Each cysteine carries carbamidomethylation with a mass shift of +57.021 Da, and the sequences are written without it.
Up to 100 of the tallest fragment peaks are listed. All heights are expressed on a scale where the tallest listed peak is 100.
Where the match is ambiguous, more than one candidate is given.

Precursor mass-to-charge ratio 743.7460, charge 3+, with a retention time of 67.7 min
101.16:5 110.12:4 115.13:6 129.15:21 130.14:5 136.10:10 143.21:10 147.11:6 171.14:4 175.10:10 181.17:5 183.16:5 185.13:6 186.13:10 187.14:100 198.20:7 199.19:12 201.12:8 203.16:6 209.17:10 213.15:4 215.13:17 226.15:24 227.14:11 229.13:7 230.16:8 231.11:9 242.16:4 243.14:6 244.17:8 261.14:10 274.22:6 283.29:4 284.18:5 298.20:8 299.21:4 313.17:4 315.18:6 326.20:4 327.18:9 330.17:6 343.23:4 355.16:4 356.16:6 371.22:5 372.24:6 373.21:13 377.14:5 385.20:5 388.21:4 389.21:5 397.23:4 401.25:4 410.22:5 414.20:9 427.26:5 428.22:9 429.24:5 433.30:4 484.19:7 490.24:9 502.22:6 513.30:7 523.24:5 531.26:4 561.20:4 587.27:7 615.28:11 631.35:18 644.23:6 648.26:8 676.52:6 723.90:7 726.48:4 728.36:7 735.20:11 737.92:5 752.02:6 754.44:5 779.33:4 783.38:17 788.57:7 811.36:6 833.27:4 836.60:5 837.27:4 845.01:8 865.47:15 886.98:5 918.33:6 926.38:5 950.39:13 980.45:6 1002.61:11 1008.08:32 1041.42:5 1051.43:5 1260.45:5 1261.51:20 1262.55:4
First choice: PQTTLLEGKPLADHLLEPTR
Estimated confidence: 0.99
Close rivals: none in contention
Modifications: none | Formula: C99H165N27O31 | Monoisotopic mass: 2228.2165 Da | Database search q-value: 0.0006 | Residues the ladder does not order: P1-Q2, G8-K9, P10-A12, P18-T19
Explained peaks:
ion	m/z
y1 +R	175.10
y3 +PT	373.21
y3 2+	187.14
y4 +E	502.22
y5 +L	615.28
y6 +L	728.36
y7 +H	865.47
y8 +D	980.45
y11 2+ +PLA	631.35
y13 2+ +GK	723.90
y14 2+ +E	788.57
y15 2+ +L	845.01
y18 2+ +TTL	1002.61
b2 +PQ	226.15
b3 +T	327.18
b4 +T	428.22
b7 +LLE	783.38
y3-H2O	355.16
y4-H2O	484.19
b2-NH3	209.17
b4-H2O	410.22
b5-H2O	523.24
a2	198.20
imm. H	110.12

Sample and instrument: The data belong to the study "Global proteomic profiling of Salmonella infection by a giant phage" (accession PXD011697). The sample was obtained from Salmonella phage SPN3US. The sample: material: cells; medium: M9CA medium with glucose. Digest: trypsin. These spectra were measured on Orbitrap Fusion Lumos. Expect fragment mass errors of up to 0.5 m/z.